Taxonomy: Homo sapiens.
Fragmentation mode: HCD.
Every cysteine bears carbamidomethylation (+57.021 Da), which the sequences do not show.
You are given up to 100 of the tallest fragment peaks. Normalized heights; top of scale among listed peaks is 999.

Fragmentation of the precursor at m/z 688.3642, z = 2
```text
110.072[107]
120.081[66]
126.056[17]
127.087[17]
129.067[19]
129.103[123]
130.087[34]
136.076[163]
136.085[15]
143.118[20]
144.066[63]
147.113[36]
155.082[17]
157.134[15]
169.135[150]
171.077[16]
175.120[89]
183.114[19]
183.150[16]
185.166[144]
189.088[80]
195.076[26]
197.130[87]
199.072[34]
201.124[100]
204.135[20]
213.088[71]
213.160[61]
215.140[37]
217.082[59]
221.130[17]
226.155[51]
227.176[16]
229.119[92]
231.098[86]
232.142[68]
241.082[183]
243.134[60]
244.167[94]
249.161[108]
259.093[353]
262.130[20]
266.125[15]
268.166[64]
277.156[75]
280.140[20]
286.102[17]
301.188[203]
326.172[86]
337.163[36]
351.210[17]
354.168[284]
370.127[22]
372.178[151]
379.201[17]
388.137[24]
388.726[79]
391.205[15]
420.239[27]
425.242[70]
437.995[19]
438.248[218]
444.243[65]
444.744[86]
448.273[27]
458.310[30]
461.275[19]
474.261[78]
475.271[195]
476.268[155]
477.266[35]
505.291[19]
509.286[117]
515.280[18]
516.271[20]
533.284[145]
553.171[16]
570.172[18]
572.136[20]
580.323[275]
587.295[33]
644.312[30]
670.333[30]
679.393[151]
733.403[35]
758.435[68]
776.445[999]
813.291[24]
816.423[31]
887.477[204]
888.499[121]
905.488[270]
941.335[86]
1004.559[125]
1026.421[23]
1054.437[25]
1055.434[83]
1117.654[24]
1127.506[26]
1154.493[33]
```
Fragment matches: 147.113 (y1); 244.167 (y2); 301.188 (y3); 438.248 (y4); 509.286 (y5); 580.323 (y6); 679.393 (y7); 776.445 (y8); 388.726 (y8++); 905.488 (y9); 1004.559 (y10); 259.093 (b2); 372.178 (b3); 129.103 (y1-H2O); 130.087 (y1-NH3); 226.155 (y2-H2O); 420.239 (y4-H2O); 887.477 (y9-H2O); 444.243 (y9-H2O++); 241.082 (b2-H2O); 354.168 (b3-H2O); 231.098 (a2); 127.087 (int(GP-CO)); 155.082 (int(GP)); 169.135 (int(PV-CO)); 185.166 (int(LV-CO)); 197.130 (int(PV)); 201.124 (int(VE-CO)); 213.160 (int(LV)); 215.140 (int(EL-CO)); 229.119 (int(VE)); 243.134 (int(EL)); 266.125 (int(AHG)); 268.166 (int(PVA)); 280.140 (int(AAH)); 326.172 (int(VEP)); 337.163 (int(AAHG)); 425.242 (int(VEPV)); 533.284 (int(PVAAHG)); 110.072 (Imm-H)
Rank 1: EELVEPVAAHGPK (almost certain, 99%)
PTMs: none
Formula: C61H98N16O20
Intensity explained: 67%
Backbone bonds with an ion: 11 of 12
Source protein: 26S proteasome non-ATPase regulatory subunit 1 (PSMD1, Q99460)
Protein positions: 922-934
Protein's organism: Homo sapiens
Precursor neutral mass: 1374.714 Da
Order taken from the database: none